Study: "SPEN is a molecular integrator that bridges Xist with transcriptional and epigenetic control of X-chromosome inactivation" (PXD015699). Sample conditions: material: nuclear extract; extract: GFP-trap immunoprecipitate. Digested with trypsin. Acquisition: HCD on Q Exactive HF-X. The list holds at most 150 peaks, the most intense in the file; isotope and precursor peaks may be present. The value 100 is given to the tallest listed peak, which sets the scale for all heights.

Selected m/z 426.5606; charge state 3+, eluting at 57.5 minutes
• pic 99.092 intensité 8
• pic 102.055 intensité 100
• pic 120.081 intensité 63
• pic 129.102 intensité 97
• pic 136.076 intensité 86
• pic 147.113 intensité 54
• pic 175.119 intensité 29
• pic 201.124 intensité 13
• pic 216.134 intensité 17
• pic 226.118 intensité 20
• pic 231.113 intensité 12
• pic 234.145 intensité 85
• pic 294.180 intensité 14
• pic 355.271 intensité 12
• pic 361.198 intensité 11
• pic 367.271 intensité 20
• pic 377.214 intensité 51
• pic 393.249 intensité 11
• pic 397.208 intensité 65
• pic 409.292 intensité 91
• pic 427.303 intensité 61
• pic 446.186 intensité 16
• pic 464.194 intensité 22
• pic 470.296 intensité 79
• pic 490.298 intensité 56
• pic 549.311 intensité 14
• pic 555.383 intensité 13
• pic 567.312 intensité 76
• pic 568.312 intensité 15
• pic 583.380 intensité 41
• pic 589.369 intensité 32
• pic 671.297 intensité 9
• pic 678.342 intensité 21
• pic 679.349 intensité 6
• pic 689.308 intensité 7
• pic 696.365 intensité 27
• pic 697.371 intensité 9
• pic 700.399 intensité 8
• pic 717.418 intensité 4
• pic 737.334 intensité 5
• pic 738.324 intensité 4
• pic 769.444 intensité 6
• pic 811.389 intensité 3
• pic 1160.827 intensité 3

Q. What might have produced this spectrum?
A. QMFGPQVLTTR - 0.99

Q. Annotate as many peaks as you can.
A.
y1 +R: 175.119
y3 +TT: 377.214
y4 +L: 490.298
y5 +V: 589.369
b4: 464.194
b6 +PQ: 689.308
y6-17: 700.399
b4-18: 446.186
b6-18: 671.297
F immonium: 120.081

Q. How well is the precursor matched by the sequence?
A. Error +0.1 ppm vs. calculated m/z 426.5605.

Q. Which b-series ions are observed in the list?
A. b4 and b6.

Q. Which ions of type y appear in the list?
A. y1, y3, y4 and y5.